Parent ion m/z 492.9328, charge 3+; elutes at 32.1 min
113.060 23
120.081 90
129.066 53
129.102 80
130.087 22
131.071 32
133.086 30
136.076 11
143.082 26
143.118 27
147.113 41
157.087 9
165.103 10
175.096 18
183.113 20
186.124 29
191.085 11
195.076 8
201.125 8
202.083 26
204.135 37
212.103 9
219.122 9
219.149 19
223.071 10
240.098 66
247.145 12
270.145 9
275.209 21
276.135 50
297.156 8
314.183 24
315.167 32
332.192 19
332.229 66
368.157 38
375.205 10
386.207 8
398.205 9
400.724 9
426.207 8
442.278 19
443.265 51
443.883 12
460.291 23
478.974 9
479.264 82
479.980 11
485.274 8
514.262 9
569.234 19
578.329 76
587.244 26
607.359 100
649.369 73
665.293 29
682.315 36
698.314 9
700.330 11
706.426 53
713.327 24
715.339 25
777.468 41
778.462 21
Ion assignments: y1 = 147.113 | y2 = 275.209 | y3 = 332.229 | y4 = 460.291 | y5 = 607.359 | y6 = 706.426 | y7 = 777.468 | b5 = 587.244 | b6 = 700.330 | y1-H2O = 129.102 | y1-NH3 = 130.087 | y4-H2O = 442.278 | y4-NH3 = 443.265 | b2-H2O = 240.098 | b3-H2O = 368.157 | b5-H2O = 569.234 | b6-H2O = 682.315 | SNI-H2O internal = 297.156 | QGK internal = 314.183 | SNI internal = 315.167 | VFQ internal = 375.205 | SNIA internal = 386.207 | imm(F) = 120.081
Putative peptide: EQQSNIAVFQGKK [98%]
Modified residues: none
Calculated monoisotopic mass: 1475.7732 Da
Backbone bonds with an ion: 8 of 12
Protein: Serum response factor-binding protein 1 (SRFBP1, Q8NEF9)
Location: 412-424
Organism: Homo sapiens
Measured neutral mass: 1475.777 Da

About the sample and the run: Sample source (organism): Homo sapiens. Protease: trypsin. Acquired with HCD fragmentation.